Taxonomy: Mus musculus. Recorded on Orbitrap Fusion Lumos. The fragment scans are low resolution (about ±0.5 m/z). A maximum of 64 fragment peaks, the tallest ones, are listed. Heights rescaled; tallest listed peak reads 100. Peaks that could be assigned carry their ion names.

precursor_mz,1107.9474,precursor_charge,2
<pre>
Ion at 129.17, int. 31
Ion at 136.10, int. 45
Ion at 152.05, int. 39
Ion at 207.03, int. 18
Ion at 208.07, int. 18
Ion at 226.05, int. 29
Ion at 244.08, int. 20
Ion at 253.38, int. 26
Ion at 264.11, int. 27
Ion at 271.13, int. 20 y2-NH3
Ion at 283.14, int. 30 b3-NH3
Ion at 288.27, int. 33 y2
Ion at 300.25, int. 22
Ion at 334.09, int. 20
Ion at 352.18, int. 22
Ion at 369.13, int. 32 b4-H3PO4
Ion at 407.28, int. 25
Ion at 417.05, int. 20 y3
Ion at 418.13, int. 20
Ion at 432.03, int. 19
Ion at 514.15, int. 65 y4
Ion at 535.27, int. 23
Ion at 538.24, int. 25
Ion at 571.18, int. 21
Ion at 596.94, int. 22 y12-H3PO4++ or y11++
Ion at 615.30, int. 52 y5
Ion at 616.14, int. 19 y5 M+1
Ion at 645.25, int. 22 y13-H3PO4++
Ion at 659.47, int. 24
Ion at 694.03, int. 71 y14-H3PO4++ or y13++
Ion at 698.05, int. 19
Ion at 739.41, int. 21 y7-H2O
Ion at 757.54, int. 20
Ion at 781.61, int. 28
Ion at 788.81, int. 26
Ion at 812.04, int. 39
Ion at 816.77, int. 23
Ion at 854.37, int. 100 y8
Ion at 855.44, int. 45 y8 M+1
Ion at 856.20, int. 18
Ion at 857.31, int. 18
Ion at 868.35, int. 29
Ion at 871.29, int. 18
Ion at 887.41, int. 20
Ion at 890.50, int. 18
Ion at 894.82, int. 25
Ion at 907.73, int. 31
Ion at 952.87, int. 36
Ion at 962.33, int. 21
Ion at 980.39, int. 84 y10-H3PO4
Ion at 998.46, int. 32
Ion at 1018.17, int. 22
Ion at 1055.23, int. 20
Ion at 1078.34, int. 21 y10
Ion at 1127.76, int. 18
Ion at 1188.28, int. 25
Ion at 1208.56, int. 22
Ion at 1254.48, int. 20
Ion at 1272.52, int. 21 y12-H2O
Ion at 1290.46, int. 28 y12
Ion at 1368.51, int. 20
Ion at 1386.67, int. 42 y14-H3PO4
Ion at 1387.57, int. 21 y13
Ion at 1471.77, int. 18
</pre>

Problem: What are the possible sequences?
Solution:
  GNKS(+79.97)PS(+79.97)PPPDGS(+79.97)PAATPEIR	high

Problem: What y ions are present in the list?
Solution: y2, y3, y4, y5, y8, y10, y12 and y13.

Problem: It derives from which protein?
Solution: Myc box-dependent-interacting protein 1 (Bin1, O08539), residues 293 to 312.

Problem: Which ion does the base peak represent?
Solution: Peak m/z 854.37 -> y8: the last 8 residues (PAATPEIR), charge 1+.

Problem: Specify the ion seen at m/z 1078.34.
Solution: m/z 1078.34, ion y10, the last 10 residues (GSPAATPEIR), charge 1+.